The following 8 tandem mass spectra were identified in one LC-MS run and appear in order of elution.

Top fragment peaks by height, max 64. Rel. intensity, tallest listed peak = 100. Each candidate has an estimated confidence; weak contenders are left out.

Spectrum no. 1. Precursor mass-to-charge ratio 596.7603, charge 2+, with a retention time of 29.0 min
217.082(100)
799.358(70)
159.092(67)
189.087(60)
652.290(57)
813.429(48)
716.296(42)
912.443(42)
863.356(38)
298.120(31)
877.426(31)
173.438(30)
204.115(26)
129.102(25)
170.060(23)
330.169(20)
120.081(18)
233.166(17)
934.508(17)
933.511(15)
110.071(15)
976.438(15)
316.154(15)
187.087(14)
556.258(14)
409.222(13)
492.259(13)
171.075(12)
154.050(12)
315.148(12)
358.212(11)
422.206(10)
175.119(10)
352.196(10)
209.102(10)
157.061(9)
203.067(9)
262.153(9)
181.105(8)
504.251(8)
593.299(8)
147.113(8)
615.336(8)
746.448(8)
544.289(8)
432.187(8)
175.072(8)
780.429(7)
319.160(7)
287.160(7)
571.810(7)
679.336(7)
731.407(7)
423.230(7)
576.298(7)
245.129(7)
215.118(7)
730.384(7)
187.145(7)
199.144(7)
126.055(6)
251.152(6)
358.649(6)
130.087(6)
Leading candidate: SELFC[+57.0215]M[+15.9949]FSR
Reliability: almost certain
Competing matches: none found
Formula: C51H77N13O16S2
Calculated mass: 1191.5053 Da
Precursor error: +0.7 ppm
Matched peaks:
217.082(100) "b2"
799.358(70) "y6-64"
159.092(67) "n/a"
189.087(60) "a2"
652.290(57) "y5-64"
813.429(48) "n/a"
716.296(42) "y5"
912.443(42) "y7-64"
863.356(38) "y6"
298.120(31) "n/a"
877.426(31) "n/a"
173.438(30) "n/a"
204.115(26) "n/a"
129.102(25) "n/a"
170.060(23) "n/a"
330.169(20) "b3"
120.081(18) "imm F"
233.166(17) "n/a"
934.508(17) "n/a"
933.511(15) "n/a"
110.071(15) "n/a"
976.438(15) "y7"
316.154(15) "n/a"
187.087(14) "n/a"
556.258(14) "y4"
409.222(13) "y3"
492.259(13) "y4-64"
171.075(12) "n/a"
154.050(12) "n/a"
315.148(12) "n/a"
358.212(11) "n/a"
422.206(10) "n/a"
175.119(10) "y1"
352.196(10) "n/a"
209.102(10) "n/a"
157.061(9) "n/a"
203.067(9) "n/a"
262.153(9) "y2"
181.105(8) "n/a"
504.251(8) "n/a"
593.299(8) "n/a"
147.113(8) "n/a"
615.336(8) "n/a"
746.448(8) "n/a"
544.289(8) "n/a"
432.187(8) "y6^2+"
175.072(8) "n/a"
780.429(7) "n/a"
319.160(7) "n/a"
287.160(7) "n/a"
571.810(7) "n/a"
679.336(7) "n/a"
731.407(7) "n/a"
423.230(7) "n/a"
576.298(7) "n/a"
245.129(7) "y2-17"
215.118(7) "n/a"
730.384(7) "n/a"
187.145(7) "n/a"
199.144(7) "n/a"
126.055(6) "n/a"
251.152(6) "n/a"
358.649(6) "y5^2+"
130.087(6) "n/a"

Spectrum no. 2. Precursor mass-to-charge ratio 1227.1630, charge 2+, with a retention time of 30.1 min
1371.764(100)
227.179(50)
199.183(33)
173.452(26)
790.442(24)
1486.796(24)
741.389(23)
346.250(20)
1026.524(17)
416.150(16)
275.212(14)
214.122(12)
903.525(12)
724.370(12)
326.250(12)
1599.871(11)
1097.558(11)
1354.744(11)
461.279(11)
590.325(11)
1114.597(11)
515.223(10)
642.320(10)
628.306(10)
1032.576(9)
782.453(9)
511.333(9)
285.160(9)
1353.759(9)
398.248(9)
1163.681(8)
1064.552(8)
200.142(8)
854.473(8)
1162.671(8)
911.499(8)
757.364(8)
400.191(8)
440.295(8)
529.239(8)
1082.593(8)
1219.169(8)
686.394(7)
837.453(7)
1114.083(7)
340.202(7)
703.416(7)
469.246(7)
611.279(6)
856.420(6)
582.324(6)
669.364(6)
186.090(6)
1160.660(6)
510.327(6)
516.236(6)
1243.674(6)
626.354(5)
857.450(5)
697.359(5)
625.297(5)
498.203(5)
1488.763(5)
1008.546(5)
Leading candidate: IIVNADDLLDPNKEISLEDAKK
Reliability: almost certain
Competing matches: none found
Formula: C107H181N27O38
Calculated mass: 2452.3061 Da
Precursor error: +2.2 ppm
Matched peaks:
1371.764(100) "y12"
227.179(50) "b2"
199.183(33) "a2"
173.452(26) "n/a"
790.442(24) "y7"
1486.796(24) "y13"
741.389(23) "b7"
346.250(20) "y3"
1026.524(17) "n/a"
416.150(16) "int(NADD)"
275.212(14) "y2"
214.122(12) "int(VN)"
903.525(12) "y8"
724.370(12) "b7-17"
326.250(12) "b3"
1599.871(11) "y14"
1097.558(11) "n/a"
1354.744(11) "y12-17"
461.279(11) "y4"
590.325(11) "y5"
1114.597(11) "n/a"
515.223(10) "n/a"
642.320(10) "n/a"
628.306(10) "n/a"
1032.576(9) "y9"
782.453(9) "n/a"
511.333(9) "b5"
285.160(9) "int(VNA)"
1353.759(9) "y12-18"
398.248(9) "int(IVNA)"
1163.681(8) "n/a"
1064.552(8) "y19^2+"
200.142(8) "int(AK)"
854.473(8) "b8"
1162.671(8) "n/a"
911.499(8) "n/a"
757.364(8) "n/a"
400.191(8) "int(VNAD)"
440.295(8) "b4"
529.239(8) "n/a"
1082.593(8) "b10"
1219.169(8) "n/a"
686.394(7) "y12^2+"
837.453(7) "b8-17"
1114.083(7) "y20^2+"
340.202(7) "int(PNK)"
703.416(7) "y6"
469.246(7) "int(PNKE)"
611.279(6) "n/a"
856.420(6) "n/a"
582.324(6) "n/a"
669.364(6) "int(PNKEIS)"
186.090(6) "int(NA)"
1160.660(6) "y10"
510.327(6) "n/a"
516.236(6) "n/a"
1243.674(6) "n/a"
626.354(5) "b6"
857.450(5) "n/a"
697.359(5) "n/a"
625.297(5) "n/a"
498.203(5) "n/a"
1488.763(5) "n/a"
1008.546(5) "n/a"

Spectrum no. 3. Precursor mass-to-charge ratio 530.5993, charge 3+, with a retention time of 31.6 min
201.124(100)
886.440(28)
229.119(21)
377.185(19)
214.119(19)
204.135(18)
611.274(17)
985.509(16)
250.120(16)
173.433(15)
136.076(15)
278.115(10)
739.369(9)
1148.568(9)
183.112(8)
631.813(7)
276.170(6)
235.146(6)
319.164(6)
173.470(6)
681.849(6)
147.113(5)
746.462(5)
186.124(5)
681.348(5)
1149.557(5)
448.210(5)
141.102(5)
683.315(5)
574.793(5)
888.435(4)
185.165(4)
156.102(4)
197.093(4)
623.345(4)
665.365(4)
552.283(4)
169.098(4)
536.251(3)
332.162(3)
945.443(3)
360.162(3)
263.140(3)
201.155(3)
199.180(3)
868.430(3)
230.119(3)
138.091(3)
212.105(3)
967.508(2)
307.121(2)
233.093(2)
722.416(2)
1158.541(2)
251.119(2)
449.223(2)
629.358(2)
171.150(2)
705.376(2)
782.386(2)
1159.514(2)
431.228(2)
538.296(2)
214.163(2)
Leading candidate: DLVNYVFKYEDGK
Reliability: almost certain
Competing matches: none found
Formula: C74H108N16O23
Calculated mass: 1588.7773 Da
Precursor error: -0.8 ppm
Matched peaks:
201.124(100) "a2"
886.440(28) "y7"
229.119(21) "b2"
377.185(19) "int(VNY)"
214.119(19) "int(VN)"
204.135(18) "y2"
611.274(17) "y5"
985.509(16) "y8"
250.120(16) "int(NY-28)"
173.433(15) "n/a"
136.076(15) "imm Y"
278.115(10) "int(NY)"
739.369(9) "y6"
1148.568(9) "y9"
183.112(8) "n/a"
631.813(7) "y10^2+"
276.170(6) "n/a"
235.146(6) "int(YV-28)"
319.164(6) "y3"
173.470(6) "n/a"
681.849(6) "y11^2+ isotope"
147.113(5) "y1"
746.462(5) "n/a"
186.124(5) "y2-18"
681.348(5) "y11^2+"
1149.557(5) "n/a"
448.210(5) "y4"
141.102(5) "n/a"
683.315(5) "n/a"
574.793(5) "y9^2+"
888.435(4) "n/a"
185.165(4) "n/a"
156.102(4) "n/a"
197.093(4) "n/a"
623.345(4) "n/a"
665.365(4) "n/a"
552.283(4) "n/a"
169.098(4) "n/a"
536.251(3) "n/a"
332.162(3) "n/a"
945.443(3) "n/a"
360.162(3) "n/a"
263.140(3) "int(YV)"
201.155(3) "n/a"
199.180(3) "n/a"
868.430(3) "y7-18"
230.119(3) "b2 isotope"
138.091(3) "n/a"
212.105(3) "n/a"
967.508(2) "y8-18"
307.121(2) "n/a"
233.093(2) "n/a"
722.416(2) "n/a"
1158.541(2) "n/a"
251.119(2) "n/a"
449.223(2) "n/a"
629.358(2) "n/a"
171.150(2) "n/a"
705.376(2) "n/a"
782.386(2) "n/a"
1159.514(2) "n/a"
431.228(2) "n/a"
538.296(2) "n/a"
214.163(2) "n/a"

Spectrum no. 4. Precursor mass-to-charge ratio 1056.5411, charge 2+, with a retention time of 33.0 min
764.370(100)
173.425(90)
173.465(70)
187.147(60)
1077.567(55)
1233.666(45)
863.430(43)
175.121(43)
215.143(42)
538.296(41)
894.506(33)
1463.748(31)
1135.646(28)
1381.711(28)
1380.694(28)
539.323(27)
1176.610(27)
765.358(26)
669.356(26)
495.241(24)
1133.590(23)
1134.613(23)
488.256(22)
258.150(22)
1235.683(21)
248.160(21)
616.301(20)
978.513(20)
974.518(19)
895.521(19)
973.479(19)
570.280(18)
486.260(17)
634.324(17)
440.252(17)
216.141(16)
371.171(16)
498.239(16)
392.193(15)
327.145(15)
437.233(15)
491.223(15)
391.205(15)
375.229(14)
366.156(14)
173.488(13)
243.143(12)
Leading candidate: KIEDVM[+15.9949]FGVTIVPEFTDR
Reliability: highly likely
Competing matches: none found
Formula: C95H150N22O30S
Calculated mass: 2111.0609 Da
Precursor error: +3.2 ppm
Matched peaks:
764.370(100) "y6"
173.425(90) "n/a"
173.465(70) "n/a"
187.147(60) "n/a"
1077.567(55) "y9"
1233.666(45) "y11"
863.430(43) "y7"
175.121(43) "y1"
215.143(42) "n/a"
538.296(41) "n/a"
894.506(33) "n/a"
1463.748(31) "n/a"
1135.646(28) "n/a"
1381.711(28) "n/a"
1380.694(28) "y12"
539.323(27) "n/a"
1176.610(27) "y10"
765.358(26) "n/a"
669.356(26) "n/a"
495.241(24) "n/a"
1133.590(23) "n/a"
1134.613(23) "n/a"
488.256(22) "n/a"
258.150(22) "int(GVT)"
1235.683(21) "n/a"
248.160(21) "n/a"
616.301(20) "n/a"
978.513(20) "n/a"
974.518(19) "n/a"
895.521(19) "n/a"
973.479(19) "n/a"
570.280(18) "n/a"
486.260(17) "b4"
634.324(17) "n/a"
440.252(17) "n/a"
216.141(16) "n/a"
371.171(16) "n/a"
498.239(16) "n/a"
392.193(15) "n/a"
327.145(15) "n/a"
437.233(15) "n/a"
491.223(15) "n/a"
391.205(15) "y3"
375.229(14) "n/a"
366.156(14) "n/a"
173.488(13) "n/a"
243.143(12) "n/a"

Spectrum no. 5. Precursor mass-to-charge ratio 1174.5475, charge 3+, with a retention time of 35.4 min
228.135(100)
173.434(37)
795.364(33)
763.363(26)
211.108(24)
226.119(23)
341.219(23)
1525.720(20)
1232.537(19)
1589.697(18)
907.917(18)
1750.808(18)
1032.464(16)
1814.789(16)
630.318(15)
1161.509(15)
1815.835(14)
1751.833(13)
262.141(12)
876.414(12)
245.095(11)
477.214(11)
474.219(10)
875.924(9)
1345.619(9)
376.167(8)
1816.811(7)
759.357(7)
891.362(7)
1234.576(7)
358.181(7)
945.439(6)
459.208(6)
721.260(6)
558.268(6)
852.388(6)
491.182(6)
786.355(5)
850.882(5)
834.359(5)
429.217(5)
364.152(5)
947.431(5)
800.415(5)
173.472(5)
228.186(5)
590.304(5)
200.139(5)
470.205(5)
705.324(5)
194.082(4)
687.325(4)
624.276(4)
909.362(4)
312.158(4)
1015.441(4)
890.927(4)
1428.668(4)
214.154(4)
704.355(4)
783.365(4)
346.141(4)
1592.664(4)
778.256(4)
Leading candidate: VQIFDTLM[+15.9949]DLDDDGIPQPM[+15.9949]LAESWERPDDK
Reliability: highly likely
Competing matches: none found
Formula: C152H233N37O55S2
Calculated mass: 3520.6014 Da
Precursor error: +5.5 ppm
Matched peaks:
228.135(100) "b2"
173.434(37) "n/a"
795.364(33) "y13^2+"
763.363(26) "y13-64^2+"
211.108(24) "b2-17"
226.119(23) "int(PQ)"
341.219(23) "b3"
1525.720(20) "y13-64"
1232.537(19) "y10"
1589.697(18) "y13"
907.917(18) "y15^2+"
1750.808(18) "n/a"
1032.464(16) "y8"
1814.789(16) "n/a"
630.318(15) "y5"
1161.509(15) "y9"
1815.835(14) "n/a"
1751.833(13) "n/a"
262.141(12) "y2"
876.414(12) "n/a"
245.095(11) "int(PM[+15.9949])"
477.214(11) "n/a"
474.219(10) "y4"
875.924(9) "n/a"
1345.619(9) "y11"
376.167(8) "n/a"
1816.811(7) "n/a"
759.357(7) "y6"
891.362(7) "n/a"
1234.576(7) "n/a"
358.181(7) "n/a"
945.439(6) "y7"
459.208(6) "n/a"
721.260(6) "n/a"
558.268(6) "n/a"
852.388(6) "n/a"
491.182(6) "n/a"
786.355(5) "y13-18^2+"
850.882(5) "y14-17^2+"
834.359(5) "n/a"
429.217(5) "int(PM[+15.9949]LA)"
364.152(5) "n/a"
947.431(5) "b8-17"
800.415(5) "b7-17"
173.472(5) "n/a"
228.186(5) "n/a"
590.304(5) "n/a"
200.139(5) "a2"
470.205(5) "int(PQPM[+15.9949])"
705.324(5) "n/a"
194.082(4) "n/a"
687.325(4) "b6-17"
624.276(4) "n/a"
909.362(4) "n/a"
312.158(4) "n/a"
1015.441(4) "y8-17"
890.927(4) "n/a"
1428.668(4) "y12-64"
214.154(4) "n/a"
704.355(4) "b6"
783.365(4) "n/a"
346.141(4) "n/a"
1592.664(4) "n/a"
778.256(4) "n/a"

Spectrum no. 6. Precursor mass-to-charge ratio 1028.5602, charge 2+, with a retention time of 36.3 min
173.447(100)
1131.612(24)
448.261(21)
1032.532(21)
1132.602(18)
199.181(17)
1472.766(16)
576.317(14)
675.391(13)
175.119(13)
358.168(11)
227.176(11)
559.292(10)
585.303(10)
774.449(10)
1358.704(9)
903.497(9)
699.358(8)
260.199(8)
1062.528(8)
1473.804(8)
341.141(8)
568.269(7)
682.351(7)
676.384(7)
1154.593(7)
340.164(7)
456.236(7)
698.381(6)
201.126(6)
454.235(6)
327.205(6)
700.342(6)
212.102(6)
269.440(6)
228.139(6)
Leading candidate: LINDKNNIVEEVVQGMIK
Reliability: almost certain
Competing matches: none found
Formula: C89H154N24O29S
Calculated mass: 2055.1034 Da
Precursor error: +1.2 ppm
Matched peaks:
173.447(100) "n/a"
1131.612(24) "y10"
448.261(21) "y4"
1032.532(21) "y9"
1132.602(18) "n/a"
199.181(17) "a2"
1472.766(16) "y13"
576.317(14) "y5"
675.391(13) "y6"
175.119(13) "n/a"
358.168(11) "n/a"
227.176(11) "b2"
559.292(10) "y5-17"
585.303(10) "n/a"
774.449(10) "y7"
1358.704(9) "n/a"
903.497(9) "y8"
699.358(8) "n/a"
260.199(8) "y2"
1062.528(8) "n/a"
1473.804(8) "n/a"
341.141(8) "n/a"
568.269(7) "n/a"
682.351(7) "b12-18^2+"
676.384(7) "n/a"
1154.593(7) "n/a"
340.164(7) "n/a"
456.236(7) "n/a"
698.381(6) "b6"
201.126(6) "n/a"
454.235(6) "n/a"
327.205(6) "int(NIV)"
700.342(6) "n/a"
212.102(6) "n/a"
269.440(6) "n/a"
228.139(6) "n/a"

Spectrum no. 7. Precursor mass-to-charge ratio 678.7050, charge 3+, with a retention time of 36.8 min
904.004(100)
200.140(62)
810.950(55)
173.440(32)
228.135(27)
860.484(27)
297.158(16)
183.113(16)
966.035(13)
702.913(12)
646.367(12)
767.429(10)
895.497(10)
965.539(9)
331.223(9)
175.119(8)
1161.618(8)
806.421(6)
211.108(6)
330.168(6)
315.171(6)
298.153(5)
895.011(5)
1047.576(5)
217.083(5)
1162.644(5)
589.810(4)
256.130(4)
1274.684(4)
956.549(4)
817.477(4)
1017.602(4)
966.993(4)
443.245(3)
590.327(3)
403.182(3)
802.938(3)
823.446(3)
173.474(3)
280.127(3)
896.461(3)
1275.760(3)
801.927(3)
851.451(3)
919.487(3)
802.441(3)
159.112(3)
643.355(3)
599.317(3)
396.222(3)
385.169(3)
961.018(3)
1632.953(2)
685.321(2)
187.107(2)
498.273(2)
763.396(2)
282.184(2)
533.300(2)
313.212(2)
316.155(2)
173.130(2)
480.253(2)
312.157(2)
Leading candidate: NLSVSEILNQIYTVERR
Reliability: almost certain
Competing matches: none found
Formula: C88H148N26O29
Calculated mass: 2033.0906 Da
Precursor error: +1.3 ppm
Matched peaks:
904.004(100) "y15^2+"
200.140(62) "a2"
810.950(55) "y13^2+"
173.440(32) "n/a"
228.135(27) "b2"
860.484(27) "y14^2+"
297.158(16) "b3-18"
183.113(16) "n/a"
966.035(13) "n/a"
702.913(12) "y11^2+"
646.367(12) "y10^2+"
767.429(10) "y12^2+"
895.497(10) "y15-17^2+"
965.539(9) "n/a"
331.223(9) "y2"
175.119(8) "y1"
1161.618(8) "y9-17"
806.421(6) "y6-17"
211.108(6) "b2-17"
330.168(6) "int(SEI)"
315.171(6) "b3"
298.153(5) "n/a"
895.011(5) "y15-18^2+"
1047.576(5) "y8-17"
217.083(5) "int(SE)"
1162.644(5) "n/a"
589.810(4) "y9^2+"
256.130(4) "n/a"
1274.684(4) "y10-17"
956.549(4) "n/a"
817.477(4) "n/a"
1017.602(4) "n/a"
966.993(4) "n/a"
443.245(3) "y3-17"
590.327(3) "n/a"
403.182(3) "n/a"
802.938(3) "y13-17^2+ isotope"
823.446(3) "y6"
173.474(3) "n/a"
280.127(3) "n/a"
896.461(3) "n/a"
1275.760(3) "n/a"
801.927(3) "y13-18^2+"
851.451(3) "y14-18^2+"
919.487(3) "y7-17"
802.441(3) "y13-17^2+"
159.112(3) "n/a"
643.355(3) "y5-17"
599.317(3) "n/a"
396.222(3) "b4-18"
385.169(3) "n/a"
961.018(3) "n/a"
1632.953(2) "n/a"
685.321(2) "n/a"
187.107(2) "n/a"
498.273(2) "n/a"
763.396(2) "n/a"
282.184(2) "n/a"
533.300(2) "n/a"
313.212(2) "y2-18"
316.155(2) "int(VSE)"
173.130(2) "n/a"
480.253(2) "n/a"
312.157(2) "int(SEI-18)"

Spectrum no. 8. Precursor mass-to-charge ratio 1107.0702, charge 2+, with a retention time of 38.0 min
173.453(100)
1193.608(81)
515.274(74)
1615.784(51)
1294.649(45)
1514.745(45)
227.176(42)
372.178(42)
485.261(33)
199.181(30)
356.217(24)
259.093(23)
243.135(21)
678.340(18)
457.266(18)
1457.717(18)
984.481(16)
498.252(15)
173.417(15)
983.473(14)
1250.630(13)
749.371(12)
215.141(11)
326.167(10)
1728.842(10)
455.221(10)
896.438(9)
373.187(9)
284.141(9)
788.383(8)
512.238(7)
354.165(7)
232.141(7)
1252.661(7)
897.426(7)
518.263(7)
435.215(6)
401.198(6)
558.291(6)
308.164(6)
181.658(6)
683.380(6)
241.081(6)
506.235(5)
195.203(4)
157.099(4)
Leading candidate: ILEEITGYTPISFAYPWGR
Reliability: almost certain
Competing matches: none found
Formula: C106H153N23O29
Calculated mass: 2212.1205 Da
Precursor error: +2.4 ppm
Matched peaks:
173.453(100) "n/a"
1193.608(81) "y10"
515.274(74) "y4"
1615.784(51) "y14"
1294.649(45) "y11"
1514.745(45) "y13"
227.176(42) "b2"
372.178(42) "int(LEE)"
485.261(33) "b4"
199.181(30) "a2"
356.217(24) "b3"
259.093(23) "int(EE)"
243.135(21) "int(LE)"
678.340(18) "y5"
457.266(18) "a4"
1457.717(18) "y12"
984.481(16) "y8 isotope"
498.252(15) "y4-17"
173.417(15) "n/a"
983.473(14) "y8"
1250.630(13) "n/a"
749.371(12) "y6"
215.141(11) "n/a"
326.167(10) "n/a"
1728.842(10) "y15"
455.221(10) "n/a"
896.438(9) "y7"
373.187(9) "n/a"
284.141(9) "int(PW)"
788.383(8) "n/a"
512.238(7) "n/a"
354.165(7) "int(LEE-18)"
232.141(7) "y2"
1252.661(7) "n/a"
897.426(7) "n/a"
518.263(7) "n/a"
435.215(6) "n/a"
401.198(6) "y3-17"
558.291(6) "n/a"
308.164(6) "n/a"
181.658(6) "n/a"
683.380(6) "n/a"
241.081(6) "int(EE-18)"
506.235(5) "n/a"
195.203(4) "n/a"
157.099(4) "n/a"

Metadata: The origin of the sample is Fusobacterium nucleatum subsp. nucleatum ATCC 23726. Recorded for this sample: strain: ATCC 23726. The proteins were cleaved with trypsin. Measured on Orbitrap Fusion (HCD).